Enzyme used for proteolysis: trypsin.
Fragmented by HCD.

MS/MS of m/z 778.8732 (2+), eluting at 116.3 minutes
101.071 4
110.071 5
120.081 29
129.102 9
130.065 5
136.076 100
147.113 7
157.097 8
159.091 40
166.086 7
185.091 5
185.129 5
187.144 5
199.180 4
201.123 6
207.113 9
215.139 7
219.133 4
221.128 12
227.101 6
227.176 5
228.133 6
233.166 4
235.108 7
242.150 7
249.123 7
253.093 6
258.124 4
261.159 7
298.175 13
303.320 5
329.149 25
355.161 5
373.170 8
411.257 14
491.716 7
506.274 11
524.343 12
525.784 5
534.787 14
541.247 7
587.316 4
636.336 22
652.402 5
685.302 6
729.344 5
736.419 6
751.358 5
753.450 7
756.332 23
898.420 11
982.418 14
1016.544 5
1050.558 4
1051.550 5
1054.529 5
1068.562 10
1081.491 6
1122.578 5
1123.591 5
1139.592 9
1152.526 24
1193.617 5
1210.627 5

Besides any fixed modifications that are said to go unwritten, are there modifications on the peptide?
Modifications to report: none.

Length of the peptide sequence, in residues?
14 amino acid residues.

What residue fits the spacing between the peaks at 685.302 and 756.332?
The peaks are 71.030 apart, matching alanine (A) with residue mass 71.037.

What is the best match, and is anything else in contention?
1) DHVEGFAPEVAWVT (0.99)

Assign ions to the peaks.
ion	m/z
imm H	110.071
imm F	120.081
imm W	159.091
y2-18	201.123
y2	219.133
b2	253.093
b9^2	491.716
b10^2	541.247
b6	685.302
b7	756.332
b9	982.418
b10	1081.491
b11	1152.526

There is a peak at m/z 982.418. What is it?
The ion at m/z 982.418 is b9, corresponding to the first 9 residues (DHVEGFAPE), charge 1+.

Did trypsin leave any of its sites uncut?
No missed cleavages.